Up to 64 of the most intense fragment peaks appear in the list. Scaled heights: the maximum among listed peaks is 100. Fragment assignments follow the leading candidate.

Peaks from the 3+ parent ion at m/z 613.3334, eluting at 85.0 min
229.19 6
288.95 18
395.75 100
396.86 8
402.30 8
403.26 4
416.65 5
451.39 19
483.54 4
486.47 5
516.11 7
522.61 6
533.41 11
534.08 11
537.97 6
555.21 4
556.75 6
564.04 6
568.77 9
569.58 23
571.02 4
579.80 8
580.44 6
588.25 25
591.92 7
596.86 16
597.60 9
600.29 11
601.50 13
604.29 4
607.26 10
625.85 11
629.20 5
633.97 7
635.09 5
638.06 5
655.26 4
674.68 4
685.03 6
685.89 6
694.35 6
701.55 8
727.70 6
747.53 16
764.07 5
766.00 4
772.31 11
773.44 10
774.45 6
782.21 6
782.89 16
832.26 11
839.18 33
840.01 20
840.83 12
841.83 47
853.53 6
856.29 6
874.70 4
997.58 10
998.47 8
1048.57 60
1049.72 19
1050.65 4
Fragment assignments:
- b4²⁺, 395.75
- y9, 1048.57
- y5, 588.25
- b7²⁺, 569.58
- y8²⁺, 451.39
- y9 13C, 1049.72
- b2²⁺, 288.95
- b10²⁺, 747.53
- b11²⁺, 782.89
- b12²⁺, 832.26
- y7 or b4-H2O, 772.31
- b8²⁺, 625.85
- b6²⁺, 534.08
- precursor-H2O³⁺, 607.26
- y6, 701.55
- y4, 402.30
Best match: [TMTpro]-RDVDFEAIWGAVR
Estimated probability: 99%
Modifications: a TMTpro tag on the N-terminus
Calculated mass: 1836.9807 Da
Intensity explained: 48%
Bond coverage: 10 of 12
Taxon: Mus musculus
Precursor neutral mass: 1836.978 Da

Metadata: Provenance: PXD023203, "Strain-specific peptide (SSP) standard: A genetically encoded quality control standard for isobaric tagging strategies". The sample was prepared from Mus musculus. Recorded for this sample: material: liver; mixed channels: liver from 8 mouse strains (129S1/SvImJ, A/J, C57BL/6J, CAST/EiJ, NOD/ShiLtJ, NZO/HlLtJ, PWK/PhJ, WSB/EiJ). Digestion of the proteins employed trypsin. Instrument and fragmentation method: Orbitrap Eclipse, CID. Fragment m/z values are accurate only to about 0.5.